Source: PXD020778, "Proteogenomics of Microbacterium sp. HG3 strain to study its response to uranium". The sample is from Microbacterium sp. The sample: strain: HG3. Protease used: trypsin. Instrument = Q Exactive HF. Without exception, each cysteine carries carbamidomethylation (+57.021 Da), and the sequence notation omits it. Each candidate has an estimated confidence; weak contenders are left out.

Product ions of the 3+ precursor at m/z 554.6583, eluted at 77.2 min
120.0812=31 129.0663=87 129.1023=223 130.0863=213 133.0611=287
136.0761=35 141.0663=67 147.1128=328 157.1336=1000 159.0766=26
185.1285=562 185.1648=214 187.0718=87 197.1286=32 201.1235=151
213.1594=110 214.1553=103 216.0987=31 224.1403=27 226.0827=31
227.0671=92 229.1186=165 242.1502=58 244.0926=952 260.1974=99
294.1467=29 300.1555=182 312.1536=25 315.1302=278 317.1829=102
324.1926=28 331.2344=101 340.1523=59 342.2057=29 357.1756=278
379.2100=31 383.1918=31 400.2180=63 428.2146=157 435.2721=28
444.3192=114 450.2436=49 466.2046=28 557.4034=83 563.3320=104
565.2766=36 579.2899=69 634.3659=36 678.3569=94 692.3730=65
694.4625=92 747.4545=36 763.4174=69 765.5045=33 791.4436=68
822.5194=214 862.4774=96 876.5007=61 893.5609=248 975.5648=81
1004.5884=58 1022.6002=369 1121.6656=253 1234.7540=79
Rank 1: LADQIVEAGAHIIAIK
Match confidence: secure, 99%
Modifications: none; Calculated mass: 1660.9512 Da; Error: +1.1 ppm; Share of listed intensity explained: 80%; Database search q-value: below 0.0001; Observed mass: 1660.953 Da; Order not fixed by the main ion series: L1-A2
Annotation: 129.07 -> internal AG; 129.10 -> y1-H2O+; 130.09 -> y1-NH3+; 147.11 -> y1+; 157.13 -> a2+; 159.08 -> internal AD-CO; 185.13 -> b2+; 185.16 -> internal IV-CO; 187.07 -> internal AD; 201.12 -> internal VE-CO; 213.16 -> internal IV; 214.16 -> internal QI-CO; 216.10 -> internal DQ-CO; 229.12 -> internal VE; 242.15 -> internal QI; 244.09 -> internal DQ; 260.20 -> y2+; 300.16 -> b3+; 315.13 -> internal ADQ; 324.19 -> internal IVE-H2O; 331.23 -> y3+; 342.21 -> internal IVE; 357.18 -> internal DQI; 379.21 -> internal GAHI; 400.22 -> a4+; 428.21 -> b4+; 435.27 -> internal AHII; 444.32 -> y4+; 557.40 -> y5+; 694.46 -> y6+; 765.50 -> y7+; 822.52 -> y8+; 893.56 -> y9+; 1004.59 -> y10-H2O+; 1022.60 -> y10+; 1121.67 -> y11+; 1234.75 -> y12+